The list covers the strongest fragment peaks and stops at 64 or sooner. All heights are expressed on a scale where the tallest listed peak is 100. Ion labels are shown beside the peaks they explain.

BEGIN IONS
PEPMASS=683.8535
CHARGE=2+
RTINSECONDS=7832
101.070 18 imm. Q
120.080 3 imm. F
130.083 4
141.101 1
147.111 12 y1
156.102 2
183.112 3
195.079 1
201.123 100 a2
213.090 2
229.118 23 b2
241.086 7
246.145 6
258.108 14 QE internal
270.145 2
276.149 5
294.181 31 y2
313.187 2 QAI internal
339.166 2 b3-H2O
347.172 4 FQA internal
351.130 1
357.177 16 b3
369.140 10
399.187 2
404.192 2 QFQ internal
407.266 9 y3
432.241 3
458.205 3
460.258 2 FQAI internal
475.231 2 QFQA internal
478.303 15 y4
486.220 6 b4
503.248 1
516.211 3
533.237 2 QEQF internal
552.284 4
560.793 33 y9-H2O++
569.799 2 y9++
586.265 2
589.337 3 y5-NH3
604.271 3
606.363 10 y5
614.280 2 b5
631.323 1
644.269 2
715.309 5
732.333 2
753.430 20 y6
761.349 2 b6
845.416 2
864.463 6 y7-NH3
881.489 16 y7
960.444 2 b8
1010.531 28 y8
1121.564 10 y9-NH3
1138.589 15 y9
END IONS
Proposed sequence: DIQEQFQAIFK, probability 99%
Modified residues: none
Calculated mass: 1365.6929 Da
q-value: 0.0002
Neutral mass: 1365.692 Da

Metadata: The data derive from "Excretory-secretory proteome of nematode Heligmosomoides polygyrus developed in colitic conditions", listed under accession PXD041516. Source species: Heligmosomoides polygyrus bakeri. Recorded for this sample: material: excretory-secretory products; time: L4 stage (6 days post infection). Proteins were proteolysed with trypsin. Note that the instrument was LTQ Orbitrap Elite.